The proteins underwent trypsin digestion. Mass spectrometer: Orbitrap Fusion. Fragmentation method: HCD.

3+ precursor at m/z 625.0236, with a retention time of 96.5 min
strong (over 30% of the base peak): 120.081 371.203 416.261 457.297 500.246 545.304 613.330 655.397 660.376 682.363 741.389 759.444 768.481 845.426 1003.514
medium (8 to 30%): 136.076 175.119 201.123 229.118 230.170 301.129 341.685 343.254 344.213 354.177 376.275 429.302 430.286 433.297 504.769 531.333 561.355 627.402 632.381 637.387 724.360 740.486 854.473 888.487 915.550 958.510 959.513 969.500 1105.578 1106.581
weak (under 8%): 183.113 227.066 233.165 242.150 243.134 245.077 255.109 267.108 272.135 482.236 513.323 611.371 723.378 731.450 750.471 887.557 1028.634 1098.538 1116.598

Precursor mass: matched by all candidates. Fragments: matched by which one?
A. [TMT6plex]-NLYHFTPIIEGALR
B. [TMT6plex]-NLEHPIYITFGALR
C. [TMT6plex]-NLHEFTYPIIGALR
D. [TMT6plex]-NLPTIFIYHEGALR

It's D: [TMT6plex]-NLPTIFIYHEGALR. Matching b and y ions: 5 for A, 4 for B, 4 for C and 14 for D.

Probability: 99%
Fragment annotation: 175.119 -> y_1 | 416.261 -> y_4 | 545.304 -> y_5 | 682.363 -> y_6 | 341.685 -> y_6²⁺ | 845.426 -> y_7 | 958.510 -> y_8 | 1105.578 -> y_9 | 344.213 -> b_1 | 457.297 -> b_2 | 655.397 -> b_4 | 768.481 -> b_5 | 915.550 -> b_6 | 1028.634 -> b_7 | 637.387 -> b_4-H2O | 750.471 -> b_5-H2O | 429.302 -> a_2 | 627.402 -> a_4 | 740.486 -> a_5 | 887.557 -> a_6 | 242.150 -> internal GAL | 267.108 -> internal HE | 301.129 -> internal YH | 120.081 -> immonium F | 136.076 -> immonium Y | 230.170 -> whole tag | 959.513 -> y_8 M+1 | 1106.581 -> y_9 M+1